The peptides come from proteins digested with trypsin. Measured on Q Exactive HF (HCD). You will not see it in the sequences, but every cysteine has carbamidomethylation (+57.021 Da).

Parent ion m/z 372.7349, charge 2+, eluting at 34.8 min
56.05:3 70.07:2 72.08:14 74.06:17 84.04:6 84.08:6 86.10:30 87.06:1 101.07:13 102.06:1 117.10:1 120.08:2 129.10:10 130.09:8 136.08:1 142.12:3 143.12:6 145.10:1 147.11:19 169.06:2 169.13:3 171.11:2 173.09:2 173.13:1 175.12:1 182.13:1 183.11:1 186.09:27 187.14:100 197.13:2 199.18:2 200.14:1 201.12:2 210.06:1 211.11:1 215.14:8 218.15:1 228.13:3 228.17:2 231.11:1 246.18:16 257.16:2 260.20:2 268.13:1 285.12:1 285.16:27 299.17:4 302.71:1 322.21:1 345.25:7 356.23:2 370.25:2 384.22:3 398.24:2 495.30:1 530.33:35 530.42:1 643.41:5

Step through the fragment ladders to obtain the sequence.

The precursor appears at m/z 372.7349 with charge 2+; its neutral mass is 743.455 Da.

We read the y series from the C-terminus, starting from water plus a proton (19.018):
y1 147.11: +128.09 = K
y2 246.18: +99.07 = V
y3 345.25: +99.07 = V
y5 530.33: +185.08 = a gap that may be A + N, or G + Q (this step gives no order)
y6 643.41: +113.08 = L/I
Interval from the last y ion to the full peptide (MH+): 101.05 = T

The steps fix TL<gap 185.08>VVK, where a mass stands for residues that they leave open. Any L could be I.

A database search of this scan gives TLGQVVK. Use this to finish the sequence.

The gap of 185.08 is GQ, calculated 185.080.
The peptide's calculated mass is 743.454 Da.

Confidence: probable
Assignments: 187.14 = a2, 530.33 = y5, 86.10 = immonium L/I, 285.16 = int. GQV, 186.09 = int. GQ, 147.11 = y1, 74.06 = a1, 246.18 = y2, 72.08 = immonium V, 101.07 = immonium Q, 129.10 = y1-H2O, 130.09 = y1-NH3, 215.14 = b2, 345.25 = y3, 84.04 = immonium Q-NH3, 84.08 = immonium K-NH3, 143.12 = int. LG-CO, 643.41 = y6, 299.17 = int. LGQ, 384.22 = int. GQVV, 228.13 = int. QV, 228.17 = y2-H2O, 197.13 = b2-H2O, 398.24 = int. LGQV, 171.11 = int. LG, 322.21 = y6(2+), 200.14 = int. QV-CO